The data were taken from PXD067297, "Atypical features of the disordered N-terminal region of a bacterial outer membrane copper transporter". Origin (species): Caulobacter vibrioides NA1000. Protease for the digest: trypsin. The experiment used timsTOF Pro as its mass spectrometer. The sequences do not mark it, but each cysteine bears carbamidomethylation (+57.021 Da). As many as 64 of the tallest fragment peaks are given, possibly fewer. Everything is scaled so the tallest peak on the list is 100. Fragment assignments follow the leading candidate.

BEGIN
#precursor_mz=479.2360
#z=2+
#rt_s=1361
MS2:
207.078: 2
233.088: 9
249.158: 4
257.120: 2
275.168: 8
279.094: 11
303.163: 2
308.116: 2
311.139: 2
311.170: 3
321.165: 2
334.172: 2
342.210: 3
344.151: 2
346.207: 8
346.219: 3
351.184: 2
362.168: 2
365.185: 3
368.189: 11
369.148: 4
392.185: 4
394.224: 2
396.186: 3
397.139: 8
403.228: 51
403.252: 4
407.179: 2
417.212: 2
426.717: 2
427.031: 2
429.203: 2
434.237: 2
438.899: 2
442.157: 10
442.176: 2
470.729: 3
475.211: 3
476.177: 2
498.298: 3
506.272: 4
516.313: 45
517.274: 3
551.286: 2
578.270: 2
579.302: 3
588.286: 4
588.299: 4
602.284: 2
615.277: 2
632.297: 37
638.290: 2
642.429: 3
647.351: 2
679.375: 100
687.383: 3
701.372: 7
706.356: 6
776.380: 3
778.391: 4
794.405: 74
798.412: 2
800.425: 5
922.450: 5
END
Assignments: 275.168 is y3 +GAK | 346.207 is y4 +A | 403.228 is y5 +G | 516.313 is y6 +L | 679.375 is y7 +Y | 794.405 is y8 +D | 279.094 is b2 +YD | 442.157 is b3 +Y | 776.380 is y8-H2O | 470.729 is precursor-NH3²⁺ | 334.172 is internal YLG
Candidates, best first:
#1 YDYLGAGAK	near certain, 99%
Chemical formula: C44H64N10O14
Mass error: -3.0 ppm
Bond coverage: 6 of 8
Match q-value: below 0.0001
Taxon: Caulobacter vibrioides
Measured neutral mass: 956.457 Da
Cleavage: one end was not made by the enzyme
Order not shown by the fragments: G7-K9